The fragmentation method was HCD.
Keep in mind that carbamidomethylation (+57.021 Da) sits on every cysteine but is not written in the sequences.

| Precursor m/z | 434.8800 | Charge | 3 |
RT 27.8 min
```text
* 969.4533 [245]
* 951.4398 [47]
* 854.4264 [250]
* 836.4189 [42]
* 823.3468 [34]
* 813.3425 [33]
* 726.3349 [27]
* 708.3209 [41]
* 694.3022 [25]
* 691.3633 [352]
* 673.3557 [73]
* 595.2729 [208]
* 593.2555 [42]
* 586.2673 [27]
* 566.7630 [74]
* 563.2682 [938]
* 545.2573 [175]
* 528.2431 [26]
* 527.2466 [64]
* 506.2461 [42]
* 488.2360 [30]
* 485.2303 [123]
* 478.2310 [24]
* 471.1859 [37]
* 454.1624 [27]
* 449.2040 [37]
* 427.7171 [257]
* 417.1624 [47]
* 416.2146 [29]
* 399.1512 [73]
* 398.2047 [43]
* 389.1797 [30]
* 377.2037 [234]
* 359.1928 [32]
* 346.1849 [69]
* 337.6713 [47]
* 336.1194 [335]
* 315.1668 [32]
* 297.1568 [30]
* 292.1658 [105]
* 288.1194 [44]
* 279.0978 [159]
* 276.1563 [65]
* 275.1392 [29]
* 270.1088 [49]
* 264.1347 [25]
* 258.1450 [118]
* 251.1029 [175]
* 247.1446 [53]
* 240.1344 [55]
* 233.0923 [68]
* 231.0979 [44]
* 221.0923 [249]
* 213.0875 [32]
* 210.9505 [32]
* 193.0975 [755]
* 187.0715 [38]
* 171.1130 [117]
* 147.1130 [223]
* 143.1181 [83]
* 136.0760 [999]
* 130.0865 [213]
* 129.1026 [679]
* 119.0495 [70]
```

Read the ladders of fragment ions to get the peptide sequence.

The 3+ precursor ion, m/z 434.8800, has neutral mass 1301.618 Da.

Take water plus a proton (19.018) as the start and read the y series from the C-terminus:
y1 147.1130: +128.0952 = K
y2 276.1563: +129.0433 = E
y3 377.2037: +101.0474 = T
y4 506.2461: +129.0424 = E
y5 563.2682: +57.0221 = G
y6 691.3633: +128.0951 = K
y7 854.4264: +163.0631 = Y
y8 969.4533: +115.0269 = D
Going from the last y ion to the whole peptide (MH+): 333.17 = unidentified residues

b ladder from the N-terminus, baseline proton = 1.007:
b2 171.1130: +170.1057 = tentatively A + V, or G + L/I, order unknown
b4 449.2040: +278.0910 = tentatively D + Y, or F + M, or M + M(+15.99), order unknown

Across the two ladders, b 171.1130 to the complement of y 969.4533: 163.07 = Y

So far the sequence reads <gap 170.1057>YDYKGETEK, with masses in place of the unread parts.

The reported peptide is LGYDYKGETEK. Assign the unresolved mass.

Gap 170.1057 -> LG (170.106)
Total: 1301.614 Da calculated, 1301.618 Da from the precursor.

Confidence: 99%
Peak annotations: y1-H2O at 129.10 | y1-NH3 at 130.09 | Imm-Y at 136.08 | a2 at 143.12 | y1 at 147.11 | b2 at 171.11 | internal GE at 187.07 | internal GY-CO at 193.10 | internal ET-H2O at 213.09 | internal GY at 221.09 | internal ET at 231.10 | internal YD-CO at 251.10 | y2-H2O at 258.15 | internal GET-H2O at 270.11 | y2 at 276.16 | internal YD at 279.10 | internal GET at 288.12 | internal YK at 292.17 | internal KGE-H2O at 297.16 | internal KGE at 315.17 | internal GYD at 336.12 | y6-NH3^2+ at 337.67 | y6^2+ at 346.18 | y3-H2O at 359.19 | y3 at 377.20 | internal KGET at 416.21 | internal GETE at 417.16 | y7^2+ at 427.72 | b4 at 449.20 | internal YKGE at 478.23 | y8^2+ at 485.23 | y4-H2O at 488.24 | y4 at 506.25 | y5-H2O at 545.26 | y5 at 563.27 | y9^2+ at 566.76 | y10-H2O^2+ at 586.27 | y10^2+ at 595.27 | y6-H2O at 673.36 | y6 at 691.36 | y7-H2O at 836.42 | y7 at 854.43 | y8-H2O at 951.44 | y8 at 969.45